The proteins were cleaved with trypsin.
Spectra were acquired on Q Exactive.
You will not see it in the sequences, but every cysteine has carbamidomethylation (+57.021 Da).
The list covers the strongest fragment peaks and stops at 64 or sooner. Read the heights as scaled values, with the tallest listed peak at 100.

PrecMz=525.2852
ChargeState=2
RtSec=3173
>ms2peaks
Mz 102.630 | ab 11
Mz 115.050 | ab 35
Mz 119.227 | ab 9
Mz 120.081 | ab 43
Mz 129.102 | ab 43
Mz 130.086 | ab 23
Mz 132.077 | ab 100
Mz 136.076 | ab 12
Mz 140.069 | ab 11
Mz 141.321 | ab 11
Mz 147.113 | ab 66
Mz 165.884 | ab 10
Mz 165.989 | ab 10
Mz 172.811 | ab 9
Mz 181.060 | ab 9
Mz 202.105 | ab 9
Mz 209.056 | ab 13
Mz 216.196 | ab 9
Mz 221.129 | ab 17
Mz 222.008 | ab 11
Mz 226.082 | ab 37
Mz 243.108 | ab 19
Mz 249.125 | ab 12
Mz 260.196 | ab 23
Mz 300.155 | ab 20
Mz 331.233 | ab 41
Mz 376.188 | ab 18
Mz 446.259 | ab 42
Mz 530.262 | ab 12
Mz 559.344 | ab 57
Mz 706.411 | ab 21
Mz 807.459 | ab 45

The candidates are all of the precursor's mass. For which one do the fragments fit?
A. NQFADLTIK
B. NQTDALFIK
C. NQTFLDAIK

Candidate C.

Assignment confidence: 99%
Marked peaks:
120.081,Imm-F
129.102,y1-18
130.086,y1-17
147.113,y1
221.129,int(TF-28)
226.082,b2-17
243.108,b2
249.125,int(TF)
260.196,y2
300.155,int(LDA)
331.233,y3
376.188,int(FLD)
446.259,y4
559.344,y5
706.411,y6
807.459,y7